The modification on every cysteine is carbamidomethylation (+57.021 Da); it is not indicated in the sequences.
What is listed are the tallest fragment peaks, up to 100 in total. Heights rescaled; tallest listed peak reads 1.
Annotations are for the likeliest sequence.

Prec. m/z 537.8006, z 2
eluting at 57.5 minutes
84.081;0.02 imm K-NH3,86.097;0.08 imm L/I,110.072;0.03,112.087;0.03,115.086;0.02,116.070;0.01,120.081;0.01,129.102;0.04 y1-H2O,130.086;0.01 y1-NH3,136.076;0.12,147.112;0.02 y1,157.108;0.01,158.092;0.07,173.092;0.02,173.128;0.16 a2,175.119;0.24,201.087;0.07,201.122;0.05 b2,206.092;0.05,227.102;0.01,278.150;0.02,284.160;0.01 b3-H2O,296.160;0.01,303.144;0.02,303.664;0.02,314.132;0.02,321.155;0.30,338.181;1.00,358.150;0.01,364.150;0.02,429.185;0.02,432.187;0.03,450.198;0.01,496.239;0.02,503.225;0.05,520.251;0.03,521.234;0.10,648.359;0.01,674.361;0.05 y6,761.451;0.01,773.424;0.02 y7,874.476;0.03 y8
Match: SLTVGNWAVK - fairly high, 90%
PTMs: none
Explained intensity: 17%
Bond coverage: 4 of 9
Source protein: Glucanase (IGS65_001480, A0AAX1K3B2)
Protein positions: 176-185
Order not fixed by the main ion series: S1-L2, G5-V9

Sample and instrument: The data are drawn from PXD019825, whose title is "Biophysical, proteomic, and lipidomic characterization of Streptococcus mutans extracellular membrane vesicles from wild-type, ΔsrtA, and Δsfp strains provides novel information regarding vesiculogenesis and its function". The sample was taken from Streptococcus mutans serotype C. The sample: material: cytoplasmic membrane; medium: Terleckyj defined medium; genotype: wild type. Enzymatic digestion was performed using trypsin. Mass spectrometer: Q Exactive HF.